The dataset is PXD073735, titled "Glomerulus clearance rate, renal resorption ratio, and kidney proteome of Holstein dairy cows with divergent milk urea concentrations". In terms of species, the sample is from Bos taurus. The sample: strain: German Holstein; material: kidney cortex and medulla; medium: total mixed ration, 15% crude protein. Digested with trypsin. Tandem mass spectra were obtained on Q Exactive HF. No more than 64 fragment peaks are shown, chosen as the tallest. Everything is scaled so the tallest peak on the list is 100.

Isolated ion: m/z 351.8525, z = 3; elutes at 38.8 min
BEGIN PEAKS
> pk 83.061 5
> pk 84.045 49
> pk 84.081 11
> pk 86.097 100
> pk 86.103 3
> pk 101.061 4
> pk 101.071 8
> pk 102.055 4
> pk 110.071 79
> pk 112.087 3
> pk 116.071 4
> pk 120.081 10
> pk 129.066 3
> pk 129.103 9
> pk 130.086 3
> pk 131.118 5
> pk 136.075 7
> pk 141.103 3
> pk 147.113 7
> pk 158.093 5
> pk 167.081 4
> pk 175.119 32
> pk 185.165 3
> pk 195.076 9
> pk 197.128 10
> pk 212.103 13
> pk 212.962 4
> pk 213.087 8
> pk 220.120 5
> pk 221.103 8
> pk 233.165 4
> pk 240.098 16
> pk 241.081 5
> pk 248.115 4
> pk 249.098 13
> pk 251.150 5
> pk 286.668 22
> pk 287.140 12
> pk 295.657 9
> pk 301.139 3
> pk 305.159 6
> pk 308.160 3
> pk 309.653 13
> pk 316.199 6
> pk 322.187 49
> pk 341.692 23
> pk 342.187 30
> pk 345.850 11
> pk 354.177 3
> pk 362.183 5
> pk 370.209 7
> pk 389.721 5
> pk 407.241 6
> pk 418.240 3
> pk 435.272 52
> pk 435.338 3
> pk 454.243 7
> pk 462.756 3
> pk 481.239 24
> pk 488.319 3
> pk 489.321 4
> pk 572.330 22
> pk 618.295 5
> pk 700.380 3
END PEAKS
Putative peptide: (-17.03)-QEIQHLFR, probability 0.99
Formula: C48H72N14O13 | Precursor mass error: -4.4 ppm | Order not shown by the fragments: Q1-E2
What each peak is: a1 = 84.045 | L/I immonium = 86.097 | Q immonium = 101.071 | E immonium = 102.055 | H immonium = 110.071 | R-NH3 immonium = 112.087 | F immonium = 120.081 | y1-NH3 = 158.093 | y1 = 175.119 | a2 = 213.087 | b2 = 241.081 | int HL = 251.150 | y4^2 = 286.668 | b5-H2O^2 = 301.139 | y2-NH3 = 305.159 | y2 = 322.187 | y5-NH3^2 = 342.187 | parent-H2O^3 = 345.850 | y6^2 = 407.241 | y3-NH3 = 418.240 | y3 = 435.272 | y7-H2O^2 = 462.756 | y4 = 572.330 | y5 = 700.380